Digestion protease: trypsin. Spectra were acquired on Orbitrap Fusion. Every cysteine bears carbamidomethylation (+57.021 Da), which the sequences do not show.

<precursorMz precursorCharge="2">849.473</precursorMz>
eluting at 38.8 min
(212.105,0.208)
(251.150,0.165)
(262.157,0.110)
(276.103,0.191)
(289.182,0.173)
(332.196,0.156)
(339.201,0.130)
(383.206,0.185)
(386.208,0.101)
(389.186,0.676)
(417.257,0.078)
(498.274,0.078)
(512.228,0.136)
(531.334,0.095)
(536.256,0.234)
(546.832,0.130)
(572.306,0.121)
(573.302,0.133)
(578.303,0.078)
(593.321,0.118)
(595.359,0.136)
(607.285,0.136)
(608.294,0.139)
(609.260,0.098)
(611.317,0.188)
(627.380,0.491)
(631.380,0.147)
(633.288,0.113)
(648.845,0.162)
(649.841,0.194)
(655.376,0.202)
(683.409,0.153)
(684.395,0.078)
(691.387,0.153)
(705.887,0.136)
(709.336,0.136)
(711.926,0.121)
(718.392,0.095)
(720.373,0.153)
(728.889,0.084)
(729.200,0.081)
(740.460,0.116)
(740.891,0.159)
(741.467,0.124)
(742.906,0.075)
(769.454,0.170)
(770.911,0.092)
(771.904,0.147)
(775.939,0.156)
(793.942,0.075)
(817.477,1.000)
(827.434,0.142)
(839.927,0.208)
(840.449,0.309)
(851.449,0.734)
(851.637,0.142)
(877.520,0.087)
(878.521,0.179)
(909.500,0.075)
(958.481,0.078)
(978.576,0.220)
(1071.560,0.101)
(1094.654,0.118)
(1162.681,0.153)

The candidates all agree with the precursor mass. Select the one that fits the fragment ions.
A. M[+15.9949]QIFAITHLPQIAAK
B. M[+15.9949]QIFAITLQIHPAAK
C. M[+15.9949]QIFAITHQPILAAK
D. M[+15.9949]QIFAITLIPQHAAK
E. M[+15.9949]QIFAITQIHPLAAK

A: M[+15.9949]QIFAITHLPQIAAK. Counting the matched b and y ions gives 17 for A, 12 for B, 15 for C, 12 for D and 13 for E.

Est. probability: 99%
Peak assignments:
  817.477 precursor-64^2
  389.186 b3
  627.380 y6
  536.256 b4
  978.576 y9
  655.376 y12^2
  276.103 b2
  289.182 y3
  648.845 b11^2
  740.891 b13^2
  332.196 int. IFA
  720.373 b6
  1162.681 y11
  607.285 b5
  339.201 int. LPQ
  711.926 y13^2
  740.460 y7
  1071.560 b9
  877.520 y8
  958.481 b8